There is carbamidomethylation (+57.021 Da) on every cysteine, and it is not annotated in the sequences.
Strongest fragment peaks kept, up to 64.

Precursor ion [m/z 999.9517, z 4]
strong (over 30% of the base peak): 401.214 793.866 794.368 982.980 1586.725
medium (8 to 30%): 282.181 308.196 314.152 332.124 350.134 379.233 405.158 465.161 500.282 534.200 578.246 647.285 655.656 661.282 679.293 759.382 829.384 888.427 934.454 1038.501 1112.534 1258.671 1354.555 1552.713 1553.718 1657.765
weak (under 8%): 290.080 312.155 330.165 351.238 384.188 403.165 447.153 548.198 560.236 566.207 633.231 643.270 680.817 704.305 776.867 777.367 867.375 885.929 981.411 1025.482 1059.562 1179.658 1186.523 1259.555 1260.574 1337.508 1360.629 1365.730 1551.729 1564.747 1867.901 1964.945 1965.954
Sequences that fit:
1. DSFDLTPFCELGYNMNQPPLAPETFSHECVVPER, 0.90
PTMs: only the fixed ones; Chemical formula: C176H258N44O57S3; Bond coverage: 15 of 33; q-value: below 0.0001; Species: Aliivibrio salmonicida; Neutral mass: 3995.778 Da; Residues the ladder does not order: D1-F3, P7-Q17, P22-E23, T24-S26, C29-V30, P32-R34
Peak assignments:
282.181 → int(PLA)
290.080 → int(CE)
308.196 → int(PPL)
312.155 → int(DLT-H2O)
330.165 → int(DLT)
332.124 → b3-H2O
350.134 → b3
379.233 → int(PPLA)
384.188 → y3-NH3
401.214 → y3
403.165 → int(CEL)
405.158 → int(PFC)
447.153 → b4-H2O
465.161 → b4
500.282 → y4
534.200 → int(PFCE)
560.236 → b5-H2O
578.246 → b5
647.285 → int(PFCEL)
655.656 → y17^3
661.282 → b6-H2O
679.293 → b6
680.817 → y11^2
704.305 → int(PFCELG)
759.382 → y6
793.866 → y13^2
794.368 → y13^2 isotope
829.384 → y14^2
885.929 → y15^2
888.427 → y7
934.454 → y16^2
982.980 → y17^2
1025.482 → y8
1038.501 → y18-NH3^2
1360.629 → y11
1586.725 → y13
1657.765 → y14
1867.901 → y16
1964.945 → y17
1965.954 → y17 isotope

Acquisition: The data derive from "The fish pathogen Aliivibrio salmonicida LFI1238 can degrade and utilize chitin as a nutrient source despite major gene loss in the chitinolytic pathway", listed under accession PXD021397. In terms of species, the sample is from Aliivibrio salmonicida LFI1238. Sample details: strain: LFI1238; medium: minimal medium with 1% beta-chitin as sole carbon source; time: mid-exponential phase. The proteins were cleaved with trypsin. The spectra come from Q Exactive, and fragmentation was by HCD.